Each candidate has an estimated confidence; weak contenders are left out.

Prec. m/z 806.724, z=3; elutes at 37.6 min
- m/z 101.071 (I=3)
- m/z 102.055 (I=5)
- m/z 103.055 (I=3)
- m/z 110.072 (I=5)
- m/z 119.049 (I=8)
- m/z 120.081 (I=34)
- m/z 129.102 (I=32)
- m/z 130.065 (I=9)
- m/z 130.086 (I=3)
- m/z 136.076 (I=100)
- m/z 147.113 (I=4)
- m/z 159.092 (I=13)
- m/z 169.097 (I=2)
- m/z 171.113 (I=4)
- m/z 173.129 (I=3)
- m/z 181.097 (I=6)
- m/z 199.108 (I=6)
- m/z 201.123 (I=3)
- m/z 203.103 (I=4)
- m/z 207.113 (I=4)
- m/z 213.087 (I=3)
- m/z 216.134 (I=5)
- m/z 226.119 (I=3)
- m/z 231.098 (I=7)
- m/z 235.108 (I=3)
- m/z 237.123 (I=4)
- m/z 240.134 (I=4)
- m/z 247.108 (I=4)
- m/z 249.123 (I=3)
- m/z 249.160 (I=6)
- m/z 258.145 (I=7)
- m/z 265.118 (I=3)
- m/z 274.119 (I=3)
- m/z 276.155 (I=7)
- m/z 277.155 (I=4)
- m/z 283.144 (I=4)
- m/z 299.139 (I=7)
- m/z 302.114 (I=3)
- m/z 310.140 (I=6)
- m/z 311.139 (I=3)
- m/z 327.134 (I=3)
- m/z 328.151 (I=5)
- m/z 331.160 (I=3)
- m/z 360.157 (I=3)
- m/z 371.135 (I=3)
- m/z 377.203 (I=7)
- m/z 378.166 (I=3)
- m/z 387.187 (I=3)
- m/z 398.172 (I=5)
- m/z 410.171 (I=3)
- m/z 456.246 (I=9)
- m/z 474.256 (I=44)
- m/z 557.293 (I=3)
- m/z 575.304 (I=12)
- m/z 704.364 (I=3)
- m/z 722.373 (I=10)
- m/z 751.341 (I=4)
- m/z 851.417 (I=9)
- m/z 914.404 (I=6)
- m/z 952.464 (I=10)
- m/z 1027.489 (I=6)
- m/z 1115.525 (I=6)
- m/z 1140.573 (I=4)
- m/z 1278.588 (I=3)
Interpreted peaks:
147.113  y1
276.155  y2
377.203  y3
474.256  y4
575.304  y5
722.373  y6
851.417  y7
952.464  y8
1115.525  y9
1278.588  y10
216.134  b2
331.160  b3
751.341  b6
914.404  b7
1027.489  b8
1140.573  b9
129.102  y1-H2O
130.086  y1-NH3
258.145  y2-H2O
456.246  y4-H2O
557.293  y5-H2O
704.364  y6-H2O
199.108  b2-NH3
203.103  internal TE-CO
207.113  internal SF-CO
213.087  internal TE-H2O
231.098  internal TE
235.108  internal SF
237.123  internal YT-CO
247.108  internal YT-H2O
249.123  internal FT
249.160  internal YL-CO
265.118  internal YT
274.119  internal WS
277.155  internal YL
283.144  internal FY-CO
299.139  internal YY-CO
302.114  internal DW
310.140  internal PTE-H2O
311.139  internal FY
327.134  internal YY
328.151  internal PTE
360.157  internal TEF-H2O
378.166  internal TEF
398.172  internal SFY
102.055  immonium E
120.081  immonium F
136.076  immonium Y
159.092  immonium W
Match: SKDWSFYLLYYTEFTPTEK, 99%
Mods: none
From protein: Beta-2-microglobulin (B2M, P61769)
Organism: Homo sapiens

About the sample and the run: The sample was taken from Homo sapiens. Sample conditions: strain: EBV-transformed B-lymphoblastoid cell line; material: cells; medium: RPMI with 10% fetal calf serum; extract: HLA-DQ bound peptides, anti-DQ affinity purification and acid elution; method: nano-LC C18, Q Exactive data-dependent acquisition, positive mode. MS/MS fragmentation: HCD.